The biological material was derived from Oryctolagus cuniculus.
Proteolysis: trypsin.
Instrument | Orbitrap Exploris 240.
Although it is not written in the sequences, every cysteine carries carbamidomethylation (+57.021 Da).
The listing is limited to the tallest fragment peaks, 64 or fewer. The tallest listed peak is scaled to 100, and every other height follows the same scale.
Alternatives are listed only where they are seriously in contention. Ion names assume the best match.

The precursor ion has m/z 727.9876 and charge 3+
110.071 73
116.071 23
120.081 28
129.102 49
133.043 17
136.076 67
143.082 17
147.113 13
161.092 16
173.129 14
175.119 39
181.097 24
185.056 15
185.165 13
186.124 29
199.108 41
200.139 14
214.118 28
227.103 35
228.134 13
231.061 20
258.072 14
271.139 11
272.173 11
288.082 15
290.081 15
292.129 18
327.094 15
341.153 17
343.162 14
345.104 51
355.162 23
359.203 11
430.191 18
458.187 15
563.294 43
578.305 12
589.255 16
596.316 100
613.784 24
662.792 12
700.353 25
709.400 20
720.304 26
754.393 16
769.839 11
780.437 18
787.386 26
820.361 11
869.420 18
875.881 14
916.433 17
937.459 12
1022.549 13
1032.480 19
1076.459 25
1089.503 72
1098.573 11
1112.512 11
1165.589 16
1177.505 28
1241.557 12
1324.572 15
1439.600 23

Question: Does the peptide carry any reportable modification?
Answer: Nope.

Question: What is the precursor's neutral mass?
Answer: With 1.00728 as the proton mass, (m/z − 1.00728) × 3 = 2180.941 Da.

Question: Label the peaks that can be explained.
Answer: {"y1": 175.119, "y2": 272.173, "y3": 359.203, "y5": 563.294, "y6": 700.353, "y7": 787.386, "y8": 916.433, "y9": 1076.459, "y10": 1177.505, "y10 2+": 589.255, "y11": 1324.572, "y11 2+": 662.792, "y12": 1439.600, "y12 2+": 720.304, "y13 2+": 769.839, "y14 2+": 820.361, "y15-NH3 2+": 875.881, "a2": 161.092, "internal GFS": 292.129, "internal PEQ": 355.162, "imm. H": 110.071, "imm. F": 120.081, "imm. C(cam)": 133.043}

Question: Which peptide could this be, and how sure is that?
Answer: STPEQTVDFTCESHGFSPR
Estimated confidence: near certain, 99%
Looks chimeric with: DDGGIVICEAQNQALPAGHSK, 3+, precursor 727.35. Ions: y1 147.113, b2 231.061, b3 288.082, b4 345.104, b5 458.187, y6 596.316, y7 709.400, y8 780.437